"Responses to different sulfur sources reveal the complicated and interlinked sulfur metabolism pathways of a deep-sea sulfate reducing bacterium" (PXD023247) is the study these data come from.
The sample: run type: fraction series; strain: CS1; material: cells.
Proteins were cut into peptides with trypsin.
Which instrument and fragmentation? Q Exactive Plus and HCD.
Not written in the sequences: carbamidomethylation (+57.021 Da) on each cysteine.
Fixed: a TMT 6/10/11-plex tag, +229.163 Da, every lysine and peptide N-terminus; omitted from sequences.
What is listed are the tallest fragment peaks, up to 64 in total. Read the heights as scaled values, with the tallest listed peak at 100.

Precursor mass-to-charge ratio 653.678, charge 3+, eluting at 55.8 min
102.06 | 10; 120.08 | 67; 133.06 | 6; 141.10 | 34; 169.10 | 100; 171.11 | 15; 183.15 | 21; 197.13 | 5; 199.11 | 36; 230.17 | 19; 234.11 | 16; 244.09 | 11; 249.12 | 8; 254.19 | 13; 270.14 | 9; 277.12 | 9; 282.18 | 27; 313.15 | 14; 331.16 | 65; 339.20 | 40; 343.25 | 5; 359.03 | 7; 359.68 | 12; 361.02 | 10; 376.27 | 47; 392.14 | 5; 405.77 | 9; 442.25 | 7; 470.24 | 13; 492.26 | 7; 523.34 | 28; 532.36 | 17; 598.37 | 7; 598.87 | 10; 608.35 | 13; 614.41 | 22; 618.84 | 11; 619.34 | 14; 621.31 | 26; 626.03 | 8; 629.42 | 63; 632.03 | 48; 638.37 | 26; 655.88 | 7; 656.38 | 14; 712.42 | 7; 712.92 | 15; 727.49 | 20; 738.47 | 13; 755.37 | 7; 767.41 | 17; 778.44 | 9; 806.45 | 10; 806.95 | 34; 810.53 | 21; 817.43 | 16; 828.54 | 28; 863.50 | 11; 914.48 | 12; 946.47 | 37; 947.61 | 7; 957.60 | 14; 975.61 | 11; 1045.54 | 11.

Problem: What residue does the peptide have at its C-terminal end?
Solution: Lysine, i.e. K.

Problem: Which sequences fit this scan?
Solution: FDEPVEVFEDFK (0.99)

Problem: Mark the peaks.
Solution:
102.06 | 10 imm. E; 120.08 | 67 imm. F; 133.06 | 6 unassigned; 141.10 | 34 unassigned; 169.10 | 100 unassigned; 171.11 | 15 unassigned; 183.15 | 21 unassigned; 197.13 | 5 unassigned; 199.11 | 36 unassigned; 230.17 | 19 whole tag; 234.11 | 16 unassigned; 244.09 | 11 unassigned; 249.12 | 8 unassigned; 254.19 | 13 unassigned; 270.14 | 9 unassigned; 277.12 | 9 unassigned; 282.18 | 27 unassigned; 313.15 | 14 unassigned; 331.16 | 65 unassigned; 339.20 | 40 unassigned; 343.25 | 5 unassigned; 359.03 | 7 unassigned; 359.68 | 12 unassigned; 361.02 | 10 unassigned; 376.27 | 47 y1; 392.14 | 5 internal-FED; 405.77 | 9 unassigned; 442.25 | 7 unassigned; 470.24 | 13 unassigned; 492.26 | 7 b2; 523.34 | 28 y2; 532.36 | 17 unassigned; 598.37 | 7 unassigned; 598.87 | 10 unassigned; 608.35 | 13 unassigned; 614.41 | 22 unassigned; 618.84 | 11 unassigned; 619.34 | 14 unassigned; 621.31 | 26 b3; 626.03 | 8 unassigned; 629.42 | 63 unassigned; 632.03 | 48 unassigned; 638.37 | 26 y3; 655.88 | 7 unassigned; 656.38 | 14 unassigned; 712.42 | 7 unassigned; 712.92 | 15 unassigned; 727.49 | 20 unassigned; 738.47 | 13 unassigned; 755.37 | 7 unassigned; 767.41 | 17 y4; 778.44 | 9 unassigned; 806.45 | 10 unassigned; 806.95 | 34 unassigned; 810.53 | 21 unassigned; 817.43 | 16 b5; 828.54 | 28 unassigned; 863.50 | 11 unassigned; 914.48 | 12 y5; 946.47 | 37 b6; 947.61 | 7 unassigned; 957.60 | 14 unassigned; 975.61 | 11 unassigned; 1045.54 | 11 b7.

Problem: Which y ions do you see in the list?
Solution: y1, y2, y3, y4 and y5.

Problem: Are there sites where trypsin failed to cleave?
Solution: Count: 0.

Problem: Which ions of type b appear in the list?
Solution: b2, b3, b5, b6 and b7.